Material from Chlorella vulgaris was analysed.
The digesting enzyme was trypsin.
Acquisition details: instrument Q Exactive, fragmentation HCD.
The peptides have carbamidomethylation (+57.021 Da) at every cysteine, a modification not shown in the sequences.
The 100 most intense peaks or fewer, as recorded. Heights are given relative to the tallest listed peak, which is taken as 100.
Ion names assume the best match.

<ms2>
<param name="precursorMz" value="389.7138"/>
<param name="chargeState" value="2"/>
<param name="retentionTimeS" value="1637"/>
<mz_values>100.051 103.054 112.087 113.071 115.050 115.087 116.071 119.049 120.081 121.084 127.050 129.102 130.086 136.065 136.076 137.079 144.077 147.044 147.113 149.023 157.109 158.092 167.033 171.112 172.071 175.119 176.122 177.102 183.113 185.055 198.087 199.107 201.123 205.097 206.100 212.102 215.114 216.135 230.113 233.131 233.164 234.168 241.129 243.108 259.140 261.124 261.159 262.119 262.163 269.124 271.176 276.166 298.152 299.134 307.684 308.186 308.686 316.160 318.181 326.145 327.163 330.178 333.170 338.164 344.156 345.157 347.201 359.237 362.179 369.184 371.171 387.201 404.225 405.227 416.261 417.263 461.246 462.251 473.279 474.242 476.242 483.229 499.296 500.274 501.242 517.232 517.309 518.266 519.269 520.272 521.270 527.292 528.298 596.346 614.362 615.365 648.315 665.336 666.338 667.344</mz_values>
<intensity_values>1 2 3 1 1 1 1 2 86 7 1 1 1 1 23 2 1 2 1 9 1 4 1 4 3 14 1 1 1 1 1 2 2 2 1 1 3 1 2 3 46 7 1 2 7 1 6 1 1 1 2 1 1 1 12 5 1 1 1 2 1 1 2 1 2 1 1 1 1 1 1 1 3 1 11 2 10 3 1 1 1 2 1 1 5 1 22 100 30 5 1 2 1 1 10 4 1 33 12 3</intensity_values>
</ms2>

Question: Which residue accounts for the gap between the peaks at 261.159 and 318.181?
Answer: The gap comes to 57.022. The residue that fits is glycine (G), residue mass 57.021.

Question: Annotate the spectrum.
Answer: 175.119 (y1 +R), 276.166 (y2 +T), 347.201 (y3 +A), 404.225 (y4 +G), 461.246 (y5 +G), 518.266 (y6 +G), 665.336 (y7 +F), 333.170 (y7²⁺), 261.159 (b2 +LF), 318.181 (b3 +G), 157.109 (y1-H2O), 158.092 (y1-NH3), 259.140 (y2-NH3), 330.178 (y3-NH3), 387.201 (y4-NH3), 501.242 (y6-NH3), 648.315 (y7-NH3), 233.164 (a2), 115.050 (int. GG), 172.071 (int. GGG), 177.102 (int. FG-CO), 205.097 (int. FG), 212.102 (int. GAT-H2O), 230.113 (int. GAT), 243.108 (int. GGGA), 262.119 (int. FGG), 112.087 (imm R-NH3), 120.081 (imm F), 121.084 (imm F isotope), 176.122 (y1 isotope), 206.100 (int. FG isotope), 234.168 (a2 isotope), 262.163 (b2 isotope), 405.227 (y4 isotope), 462.251 (y5 isotope), 519.269 (y6 isotope), 520.272 (y6 2nd isotope), 521.270 (y6 3rd isotope), 666.338 (y7 isotope), 667.344 (y7 2nd isotope)

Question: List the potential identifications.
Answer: LFGGGATR
Probability correct: 99%
Other contenders: none found